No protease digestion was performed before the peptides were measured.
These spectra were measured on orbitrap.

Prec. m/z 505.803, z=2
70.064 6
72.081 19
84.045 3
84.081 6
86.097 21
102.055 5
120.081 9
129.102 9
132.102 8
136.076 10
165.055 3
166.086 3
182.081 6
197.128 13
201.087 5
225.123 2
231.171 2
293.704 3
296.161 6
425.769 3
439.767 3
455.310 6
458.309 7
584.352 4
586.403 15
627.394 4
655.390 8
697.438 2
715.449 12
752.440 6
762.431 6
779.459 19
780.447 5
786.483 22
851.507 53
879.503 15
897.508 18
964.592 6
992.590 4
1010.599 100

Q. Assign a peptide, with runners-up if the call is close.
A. [Gln->pyro-Glu]-QIAEKRAVL (very high, 99%)

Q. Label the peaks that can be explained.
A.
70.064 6 ?
72.081 19 immonium V
84.045 3 a(1)
84.081 6 immonium K-NH3
86.097 21 immonium L/I
102.055 5 immonium E
120.081 9 ?
129.102 9 ?
132.102 8 y(1)
136.076 10 ?
165.055 3 ?
166.086 3 ?
182.081 6 ?
197.128 13 a(2)
201.087 5 ?
225.123 2 b(2)
231.171 2 y(2)
293.704 3 y(5) 2+
296.161 6 b(3)
425.769 3 ?
439.767 3 ?
455.310 6 int. KRAV
458.309 7 y(4)
584.352 4 ?
586.403 15 y(5)
627.394 4 ?
655.390 8 ?
697.438 2 y(6)-H2O
715.449 12 y(6)
752.440 6 ?
762.431 6 b(7)-H2O
779.459 19 ?
780.447 5 ?
786.483 22 y(7)
851.507 53 a(8)
879.503 15 b(8)
897.508 18 ?
964.592 6 ?
992.590 4 ?
1010.599 100 p

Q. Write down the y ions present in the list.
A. y1, y2, y4, y5, y6 and y7.